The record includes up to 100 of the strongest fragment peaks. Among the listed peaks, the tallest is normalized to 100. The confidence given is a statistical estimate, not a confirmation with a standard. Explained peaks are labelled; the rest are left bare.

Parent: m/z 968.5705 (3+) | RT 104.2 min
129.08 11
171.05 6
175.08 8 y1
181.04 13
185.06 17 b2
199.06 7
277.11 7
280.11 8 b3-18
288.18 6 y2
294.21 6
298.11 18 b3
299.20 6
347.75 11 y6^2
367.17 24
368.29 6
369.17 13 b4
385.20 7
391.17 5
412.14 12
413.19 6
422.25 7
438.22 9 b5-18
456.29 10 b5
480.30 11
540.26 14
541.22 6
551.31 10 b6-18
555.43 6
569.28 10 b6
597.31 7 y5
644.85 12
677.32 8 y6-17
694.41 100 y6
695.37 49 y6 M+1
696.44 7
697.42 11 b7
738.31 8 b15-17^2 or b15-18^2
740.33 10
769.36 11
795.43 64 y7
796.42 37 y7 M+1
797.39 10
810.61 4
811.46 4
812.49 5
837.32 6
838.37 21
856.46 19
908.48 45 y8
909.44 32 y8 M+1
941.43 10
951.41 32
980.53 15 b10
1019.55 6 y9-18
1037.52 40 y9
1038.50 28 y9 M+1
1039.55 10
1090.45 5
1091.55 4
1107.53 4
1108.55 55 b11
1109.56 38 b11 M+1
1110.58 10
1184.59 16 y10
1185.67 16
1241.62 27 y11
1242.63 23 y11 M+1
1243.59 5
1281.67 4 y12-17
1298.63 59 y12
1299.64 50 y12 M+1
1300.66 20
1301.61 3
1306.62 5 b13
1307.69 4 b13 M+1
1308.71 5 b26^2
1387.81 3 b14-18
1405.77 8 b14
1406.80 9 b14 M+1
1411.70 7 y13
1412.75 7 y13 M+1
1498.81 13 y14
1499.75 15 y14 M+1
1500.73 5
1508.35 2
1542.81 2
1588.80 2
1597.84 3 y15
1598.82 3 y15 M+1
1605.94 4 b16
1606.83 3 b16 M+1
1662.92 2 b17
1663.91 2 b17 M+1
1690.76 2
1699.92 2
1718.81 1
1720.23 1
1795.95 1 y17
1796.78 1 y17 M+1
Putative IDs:
- IALASLKPSVQPTVSLGGFEITPPVILR - 99%
Theoretical neutral mass: 2902.6896 Da
Cleavages seen: 21 of 27
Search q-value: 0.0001
Precursor neutral mass: 2902.690 Da
Residues the ladder does not order: I1-A2, P8-V10, P12-T13, P24-I26

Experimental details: The biological source of the sample is Xenopus laevis. Sample details: material: egg extract; extract: biotinylated H3.3 N-terminal tail peptide pull-down, streptavidin beads. Proteins were digested with trypsin. The peptide ions were fragmented by HCD; the mass spectrometer was Orbitrap Fusion. Fragment m/z values are accurate only to about 0.5.